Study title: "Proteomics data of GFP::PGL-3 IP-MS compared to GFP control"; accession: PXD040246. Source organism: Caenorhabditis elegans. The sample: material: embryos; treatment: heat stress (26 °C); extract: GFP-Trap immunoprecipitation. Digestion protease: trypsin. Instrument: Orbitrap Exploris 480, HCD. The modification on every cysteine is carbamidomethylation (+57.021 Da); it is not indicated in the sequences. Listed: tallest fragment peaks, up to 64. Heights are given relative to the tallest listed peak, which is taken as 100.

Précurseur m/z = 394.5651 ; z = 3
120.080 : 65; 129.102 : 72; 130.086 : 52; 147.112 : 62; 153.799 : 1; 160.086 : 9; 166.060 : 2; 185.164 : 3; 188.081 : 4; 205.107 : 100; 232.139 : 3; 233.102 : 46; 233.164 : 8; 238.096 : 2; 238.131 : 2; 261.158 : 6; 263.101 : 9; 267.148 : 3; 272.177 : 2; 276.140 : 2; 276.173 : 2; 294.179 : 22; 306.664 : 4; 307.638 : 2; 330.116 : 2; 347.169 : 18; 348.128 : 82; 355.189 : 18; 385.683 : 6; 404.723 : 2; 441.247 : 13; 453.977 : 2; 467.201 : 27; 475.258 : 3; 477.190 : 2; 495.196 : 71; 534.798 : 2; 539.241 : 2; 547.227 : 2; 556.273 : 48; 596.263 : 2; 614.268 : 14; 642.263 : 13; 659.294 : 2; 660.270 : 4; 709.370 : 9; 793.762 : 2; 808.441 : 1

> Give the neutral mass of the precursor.
The expression (m/z − 1.00728) × 3 evaluates to 1180.673 Da.

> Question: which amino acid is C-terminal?
Residue: arginine (R).

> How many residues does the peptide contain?
Number of residues: 10.

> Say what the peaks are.
120.080: imm. F
355.189: y6^2
347.169: y3
709.370: y6
233.164: a2
261.158: b2
306.664: y5^2
232.139: y2
475.258: y4
534.798: y9^2
404.723: y7^2
238.131: y4^2
808.441: y7

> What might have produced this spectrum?
LFLVPHKDGR
Est. probability: 99%

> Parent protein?
FACT complex subunit SSRP1-A (hmg-4, P41848), residues 243 to 252; number of other genes with the same peptide: 1.